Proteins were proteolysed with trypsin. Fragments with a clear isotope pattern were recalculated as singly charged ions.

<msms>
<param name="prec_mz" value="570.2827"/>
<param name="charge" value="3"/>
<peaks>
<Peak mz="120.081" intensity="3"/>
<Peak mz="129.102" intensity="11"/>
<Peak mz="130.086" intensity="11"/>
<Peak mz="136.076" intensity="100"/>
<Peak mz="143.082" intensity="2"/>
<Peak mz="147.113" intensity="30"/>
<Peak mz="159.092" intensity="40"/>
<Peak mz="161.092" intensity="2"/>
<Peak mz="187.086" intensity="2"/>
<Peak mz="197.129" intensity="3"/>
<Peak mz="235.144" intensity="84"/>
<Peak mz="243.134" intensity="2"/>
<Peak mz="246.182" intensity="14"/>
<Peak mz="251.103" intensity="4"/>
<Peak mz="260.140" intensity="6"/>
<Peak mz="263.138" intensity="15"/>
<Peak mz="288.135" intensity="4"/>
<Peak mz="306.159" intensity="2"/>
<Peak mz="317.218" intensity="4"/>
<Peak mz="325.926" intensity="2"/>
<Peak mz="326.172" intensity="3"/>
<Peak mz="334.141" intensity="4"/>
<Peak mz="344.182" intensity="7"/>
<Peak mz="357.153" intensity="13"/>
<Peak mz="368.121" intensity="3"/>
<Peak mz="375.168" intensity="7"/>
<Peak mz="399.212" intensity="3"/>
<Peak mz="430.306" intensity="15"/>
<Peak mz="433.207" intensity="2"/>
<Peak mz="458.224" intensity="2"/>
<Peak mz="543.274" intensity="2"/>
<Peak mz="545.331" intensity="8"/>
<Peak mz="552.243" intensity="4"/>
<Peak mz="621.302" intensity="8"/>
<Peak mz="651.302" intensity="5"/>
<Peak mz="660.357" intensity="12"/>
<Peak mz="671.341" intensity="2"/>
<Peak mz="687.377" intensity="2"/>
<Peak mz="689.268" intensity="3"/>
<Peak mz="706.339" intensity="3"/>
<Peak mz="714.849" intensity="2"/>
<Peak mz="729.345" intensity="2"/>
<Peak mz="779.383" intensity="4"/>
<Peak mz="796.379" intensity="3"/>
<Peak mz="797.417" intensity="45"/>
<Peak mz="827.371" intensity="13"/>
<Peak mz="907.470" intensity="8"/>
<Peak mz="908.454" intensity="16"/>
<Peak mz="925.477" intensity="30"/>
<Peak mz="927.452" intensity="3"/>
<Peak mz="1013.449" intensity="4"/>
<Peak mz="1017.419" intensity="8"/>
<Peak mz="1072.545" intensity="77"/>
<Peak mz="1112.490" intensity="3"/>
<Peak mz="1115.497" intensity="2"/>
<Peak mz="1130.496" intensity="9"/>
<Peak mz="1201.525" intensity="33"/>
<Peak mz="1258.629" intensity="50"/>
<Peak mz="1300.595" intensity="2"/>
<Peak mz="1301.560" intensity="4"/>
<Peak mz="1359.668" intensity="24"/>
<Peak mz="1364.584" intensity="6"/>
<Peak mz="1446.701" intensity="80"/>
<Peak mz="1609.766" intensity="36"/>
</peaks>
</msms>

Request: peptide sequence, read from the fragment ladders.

The precursor at m/z 570.2827 with charge 3+ has a neutral mass of 1707.826 Da.

y series, reading in from the C-terminus, initial value water plus a proton (19.018):
y1 147.113: +128.095 = K
y2 246.182: +99.069 = V
y3 317.218: +71.036 = A
y4 430.306: +113.088 = L/I
y5 545.331: +115.025 = D
y6 660.357: +115.026 = D
y7 797.417: +137.060 = H
y8 925.477: +128.060 = Q
y9 1072.545: +147.068 = F
y10 1258.629: +186.084 = W
y11 1359.668: +101.039 = T
y12 1446.701: +87.033 = S
y13 1609.766: +163.065 = Y
Mass difference, last y ion to MH+: 99.07 = V

Match: VYSTWFQHDDLAVK, calculated mass 1707.826 Da. The steps do not tell L from I, so the letters chosen there are not shown by the ladders.

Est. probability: 99%
Peak assignments: y1 +K 147.113; y2 +V 246.182; y3 +A 317.218; y4 +L 430.306; y5 +D 545.331; y6 +D 660.357; y7 +H 797.417; y7^2 399.212; y8 +Q 925.477; y9 +F 1072.545; y10 +W 1258.629; y11 +T 1359.668; y12 +S 1446.701; y13 +Y 1609.766; b2 +VY 263.138; y1-18 129.102; y1-17 130.086; y8-18 907.470; y8-17 908.454; y10-17^2 621.302; y11-18^2 671.341; y12-18^2 714.849; y13-18^2 796.379; b4-18 433.207; a2 235.144; internal-YS 251.103; internal-TW-28 260.140; internal-TW 288.135; internal-STW-18 357.153; internal-HDD 368.121; internal-STW 375.168; imm. F 120.081; imm. Y 136.076; imm. W 159.092